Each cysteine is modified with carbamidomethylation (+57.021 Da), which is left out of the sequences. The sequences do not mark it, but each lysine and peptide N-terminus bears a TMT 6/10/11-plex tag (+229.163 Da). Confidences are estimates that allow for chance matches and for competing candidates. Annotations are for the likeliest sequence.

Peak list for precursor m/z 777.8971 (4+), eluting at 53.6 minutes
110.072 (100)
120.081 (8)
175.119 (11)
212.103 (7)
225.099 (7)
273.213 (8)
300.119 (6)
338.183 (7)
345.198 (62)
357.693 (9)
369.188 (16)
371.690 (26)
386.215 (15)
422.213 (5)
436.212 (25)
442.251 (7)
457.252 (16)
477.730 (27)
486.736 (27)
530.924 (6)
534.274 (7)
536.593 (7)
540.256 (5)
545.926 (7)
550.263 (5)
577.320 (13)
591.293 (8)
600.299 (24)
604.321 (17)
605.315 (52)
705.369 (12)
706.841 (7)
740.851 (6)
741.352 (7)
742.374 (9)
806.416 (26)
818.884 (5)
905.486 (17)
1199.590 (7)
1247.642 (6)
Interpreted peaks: [(110.072, "imm(H)"), (345.198, "b1"), (605.315, "b3"), (486.736, "b6 2+"), (477.730, "b6-H2O 2+"), (806.416, "y7"), (371.690, "b4 2+"), (436.212, "b5 2+"), (600.299, "b8 2+"), (604.321, "y5"), (905.486, "y8"), (369.188, "y3-NH3"), (457.252, "y4"), (386.215, "y3"), (577.320, "a3"), (705.369, "y6"), (175.119, "y1"), (742.374, "b4"), (120.081, "imm(F)"), (591.293, "b8-H2O 2+"), (741.352, "b11-H2O 2+ isotope"), (225.099, "internal-SH"), (545.926, "b12 3+"), (1199.590, "b8"), (338.183, "internal-SHL"), (212.103, "internal-NP"), (442.251, "b2"), (534.274, "b7-H2O 2+"), (740.851, "b11-H2O 2+"), (1247.642, "y11"), (300.119, "internal-PDS"), (550.263, "internal-PDSHL")]
ID: DPYHETLNPDSHLIENVVTTFAPNR
Confidence: 99%
Modified residues: only the fixed ones; Formula: C135[13C]4H211N36[15N]O44; Precursor error: +2.5 ppm; Intensity explained: 92%; Backbone bonds with an ion: 16 of 24; Organism: Mus musculus; Precursor neutral mass: 3107.559 Da; Residues whose order the peaks leave open: L7-N8, P9-H12, E15-V17, P23-N24

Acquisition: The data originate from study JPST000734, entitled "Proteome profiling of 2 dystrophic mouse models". The origin of the sample is Mus musculus. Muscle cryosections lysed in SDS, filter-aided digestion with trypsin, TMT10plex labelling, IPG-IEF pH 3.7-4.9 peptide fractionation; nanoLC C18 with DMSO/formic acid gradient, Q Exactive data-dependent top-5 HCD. The sample: strain: C57BL/6 background; material: tibialis anterior muscle; health: mixed: healthy and Duchenne muscular dystrophy models; time: 80 weeks of age; multiplexed genotypes: wild type, mdx, mdx52 (3 mice each); fraction: IEF fraction 57. The peptides result from digestion with trypsin. The peptide ions were fragmented by HCD; the mass spectrometer was Q Exactive.